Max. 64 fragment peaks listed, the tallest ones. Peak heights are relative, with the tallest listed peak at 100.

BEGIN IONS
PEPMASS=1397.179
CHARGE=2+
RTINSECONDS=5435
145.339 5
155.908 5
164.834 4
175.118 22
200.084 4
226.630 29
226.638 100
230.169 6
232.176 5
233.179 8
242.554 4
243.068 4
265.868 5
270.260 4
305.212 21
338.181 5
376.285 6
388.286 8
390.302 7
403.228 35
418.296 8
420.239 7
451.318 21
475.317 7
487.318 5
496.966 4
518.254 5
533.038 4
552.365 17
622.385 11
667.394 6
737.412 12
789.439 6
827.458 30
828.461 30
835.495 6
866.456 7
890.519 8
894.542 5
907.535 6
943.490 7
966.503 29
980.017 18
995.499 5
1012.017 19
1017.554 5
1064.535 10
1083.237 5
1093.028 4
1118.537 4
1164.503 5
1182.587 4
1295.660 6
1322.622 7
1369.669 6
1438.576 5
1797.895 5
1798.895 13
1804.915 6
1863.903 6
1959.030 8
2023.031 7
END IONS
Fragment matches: 451.318 (y1 +K(tmtpro)), 552.365 (y2 +T), 667.394 (y3 +D), 966.503 (y6 +PSD), 1182.587 (y8 +TD), 1295.660 (y9 +L), 475.317 (b2 +(tmtpro)-GL), 622.385 (b3 +F), 737.412 (b4 +D), 866.456 (b5 +E), 995.499 (b6 +E), 1863.903 (y14-64), 305.212 (cleaved tag)
Possible identities:
* (tmtpro)-GLFDEEM(ox)NEILTDPSDDTK(tmtpro): almost certain
Theoretical neutral mass: 2792.3559 Da
Intensity explained: 23%
Bond coverage: 11 of 18
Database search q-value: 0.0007
Protein: Plectin (Plec, Q9QXS1)
Species: Mus musculus

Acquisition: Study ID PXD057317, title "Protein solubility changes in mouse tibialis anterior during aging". This sample is of Mus musculus origin. Tissue fractions run on short SDS gels, in-gel trypsin digestion, 18-plex TMT labelling, pooled, basic pH reverse-phase HPLC fractionation, nano C18 LC-MS/MS (90 min) on Orbitrap Exploris 480, data-dependent HCD. Sample conditions: material: tibialis anterior muscle; fraction: 42. Peptides were produced with trypsin as the protease. Measured on Orbitrap Exploris 480 (HCD).